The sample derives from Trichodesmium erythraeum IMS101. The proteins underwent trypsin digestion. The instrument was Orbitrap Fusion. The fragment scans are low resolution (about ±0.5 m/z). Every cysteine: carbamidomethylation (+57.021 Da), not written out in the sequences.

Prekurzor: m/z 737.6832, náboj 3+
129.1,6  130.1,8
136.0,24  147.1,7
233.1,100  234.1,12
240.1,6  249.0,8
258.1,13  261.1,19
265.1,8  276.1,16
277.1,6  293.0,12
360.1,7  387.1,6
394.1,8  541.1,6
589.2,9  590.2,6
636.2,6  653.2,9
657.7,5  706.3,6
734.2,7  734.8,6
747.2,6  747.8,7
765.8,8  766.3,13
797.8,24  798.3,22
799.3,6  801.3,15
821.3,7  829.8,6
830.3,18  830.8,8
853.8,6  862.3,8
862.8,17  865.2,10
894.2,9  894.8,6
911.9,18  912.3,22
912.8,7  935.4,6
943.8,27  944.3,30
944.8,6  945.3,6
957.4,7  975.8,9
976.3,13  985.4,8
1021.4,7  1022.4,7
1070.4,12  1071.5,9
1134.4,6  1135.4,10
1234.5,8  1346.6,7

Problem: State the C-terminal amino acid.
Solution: Residue: lysine (K).

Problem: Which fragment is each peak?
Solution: y1+ = 147.1 | y2+ = 276.1 | y5+ = 653.2 | y7+ = 865.2 | y8+ = 1021.4 | y9+ = 1134.4 | y13++ = 830.3 | y14++ = 894.2 | y15++ = 976.3 | b2+ = 261.1 | b6+ = 801.3 | b10+ = 1346.6 | y1-H2O+ = 129.1 | y2-H2O+ = 258.1 | y3-H2O+ = 387.1 | a2+ = 233.1 | immonium Y = 136.0

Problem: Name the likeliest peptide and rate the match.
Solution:
* FIYETM(ox)YILRPDM(ox)TEEK (99%)

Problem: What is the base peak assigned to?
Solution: The peak at m/z 233.1 comes from a2+, that is, the first 2 residues (FI), charge 1+, minus CO.

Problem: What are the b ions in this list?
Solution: b2, b6 and b10.

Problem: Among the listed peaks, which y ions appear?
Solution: y1, y2, y5, y7, y8, y9, y13, y14 and y15.